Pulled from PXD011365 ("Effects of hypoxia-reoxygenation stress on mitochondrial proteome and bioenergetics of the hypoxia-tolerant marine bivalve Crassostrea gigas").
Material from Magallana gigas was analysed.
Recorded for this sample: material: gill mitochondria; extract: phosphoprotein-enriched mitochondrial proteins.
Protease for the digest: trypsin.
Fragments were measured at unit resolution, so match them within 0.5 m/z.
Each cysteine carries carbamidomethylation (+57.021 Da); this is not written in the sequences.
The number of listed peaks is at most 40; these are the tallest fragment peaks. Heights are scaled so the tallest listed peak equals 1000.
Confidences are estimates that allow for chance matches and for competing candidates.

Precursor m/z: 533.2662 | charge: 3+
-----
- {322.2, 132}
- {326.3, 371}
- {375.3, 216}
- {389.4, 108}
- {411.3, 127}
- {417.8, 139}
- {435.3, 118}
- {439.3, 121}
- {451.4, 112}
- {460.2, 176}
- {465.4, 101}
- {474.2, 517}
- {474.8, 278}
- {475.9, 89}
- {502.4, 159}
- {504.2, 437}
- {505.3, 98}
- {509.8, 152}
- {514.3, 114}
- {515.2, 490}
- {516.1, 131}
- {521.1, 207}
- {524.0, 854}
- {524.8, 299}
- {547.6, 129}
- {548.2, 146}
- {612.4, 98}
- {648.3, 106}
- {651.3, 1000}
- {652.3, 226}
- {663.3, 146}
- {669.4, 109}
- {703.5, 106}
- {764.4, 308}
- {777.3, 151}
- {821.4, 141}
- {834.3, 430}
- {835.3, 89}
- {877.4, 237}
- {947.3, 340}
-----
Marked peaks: 326.3 (y5(2+)); 375.3 (y3); 389.4 (b6(2+)); 411.3 (y7(2+)); 417.8 (b7(2+)); 465.4 (b8-H2O(2+)); 474.2 (b8(2+)); 504.2 (y4); 505.3 (y4 13C); 548.2 (b9(2+)); 612.4 (b10(2+)); 648.3 (b5); 651.3 (y5); 652.3 (y5 13C); 703.5 (b12-H2O(2+)); 764.4 (y6); 777.3 (b6); 821.4 (y7); 834.3 (b7); 835.3 (b7 13C); 947.3 (b8)
Hits:
* QYDQLEGIFESIR (prob. 0.99)
Modified residues: none | Precursor mass error: -1.0 ppm | Intensity explained: 56% | Backbone bonds with an ion: 6 of 12 | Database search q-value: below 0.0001 | Measured neutral mass: 1596.777 Da | Residues the ladder does not order: Q1-L5, S11-R13